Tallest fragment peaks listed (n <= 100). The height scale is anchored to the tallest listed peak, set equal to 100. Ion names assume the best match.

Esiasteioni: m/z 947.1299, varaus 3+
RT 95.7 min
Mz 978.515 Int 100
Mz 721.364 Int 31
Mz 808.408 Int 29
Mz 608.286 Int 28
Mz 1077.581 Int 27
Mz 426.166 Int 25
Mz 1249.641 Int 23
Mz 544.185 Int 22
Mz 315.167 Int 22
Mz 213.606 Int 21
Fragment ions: {"978.52": "y_10", "808.41": "y_8", "608.29": "y_6", "1077.58": "y_11", "426.17": "int(YFD)", "1249.64": "y_13", "544.19": "int(PC[Carbamidomethyl]NGD)", "315.17": "b_3"}
Hits:
  AKDIPVVYFDAPC[Carbamidomethyl]NGDVGLSLSATDSK: strong, 90%
Elemental formula: C124H195N31O43S
Backbone bonds with an ion: 6 of 26
Precursor neutral mass: 2838.368 Da
Order not shown by the fragments: A1-D3, I4-N14, G15-D16, G18-L19, S20-L21, S22-K27

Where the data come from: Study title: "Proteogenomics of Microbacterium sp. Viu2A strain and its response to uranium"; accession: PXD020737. Derived from Microbacterium sp. Shotgun proteomics of the bacterium Microbacterium sp. Viu2A exposed to 10 µM uranyl nitrate versus an unexposed control. Cells were sampled 30 min, 4 h and 24 h after exposure, and proteins were identified against a database derived from the strain's complete genome. Sample conditions: strain: Viu2A. Digest: trypsin. Note that the instrument was Q Exactive HF.